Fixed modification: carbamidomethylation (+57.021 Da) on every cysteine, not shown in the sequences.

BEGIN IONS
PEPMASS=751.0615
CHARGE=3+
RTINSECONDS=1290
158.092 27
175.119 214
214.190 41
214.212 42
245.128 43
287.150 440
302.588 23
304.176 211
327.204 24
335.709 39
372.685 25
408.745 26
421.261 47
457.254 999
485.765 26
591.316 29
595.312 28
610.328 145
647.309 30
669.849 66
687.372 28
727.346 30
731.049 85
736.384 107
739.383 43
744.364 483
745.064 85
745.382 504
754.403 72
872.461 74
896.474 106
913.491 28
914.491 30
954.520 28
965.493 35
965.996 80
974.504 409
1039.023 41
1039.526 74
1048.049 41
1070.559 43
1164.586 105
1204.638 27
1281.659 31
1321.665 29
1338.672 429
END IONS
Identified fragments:
175.119  y1 +R
245.128  y4²⁺ +QGE
647.309  y6 +GT
744.364  y7 +P
372.685  y7²⁺
872.461  y8 +K
1070.559  y10 +PT
1281.659  y13 +PGG
1338.672  y14 +G
669.849  y14²⁺
727.346  y15²⁺ +D
304.176  b2 +FR
335.709  b5²⁺ +PIR
913.491  b7 +QD
457.254  b7²⁺
485.765  b8²⁺ +G
591.316  b11²⁺ +PGG
754.403  b14²⁺ +PTK
974.504  b19²⁺
1039.023  b20²⁺ +E
158.092  y1-NH3
1321.665  y14-NH3
287.150  b2-NH3
327.204  b5-NH3²⁺
896.474  b7-NH3
1164.586  b11-NH3
965.493  b19-H2O²⁺
965.996  b19-NH3²⁺
745.064  precursor-H2O³⁺
745.382  precursor-NH3³⁺
610.328  internal-PIRQD
914.491  b7 M+1
1039.526  b20²⁺ M+1
Candidate: FRPIRQDGPGGPTKPGTQGER - 0.99
PTMs: none
Chemical formula: C96H155N33O30
Precursor mass error: +0.4 ppm
Share of listed intensity explained: 90%
Cleavages seen: 12 of 20
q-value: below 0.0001
Observed mass: 2250.163 Da
Order not fixed by the main ion series: F1-R2, P3-R5, P9-G11, P12-T13, G16-T17, Q18-G19

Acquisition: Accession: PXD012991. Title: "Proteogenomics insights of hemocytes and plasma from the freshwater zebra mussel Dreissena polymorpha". Sampled organism(s): Dreissena polymorpha. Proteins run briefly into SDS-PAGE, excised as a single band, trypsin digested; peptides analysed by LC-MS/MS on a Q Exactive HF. The protein sample was treated with trypsin for digestion.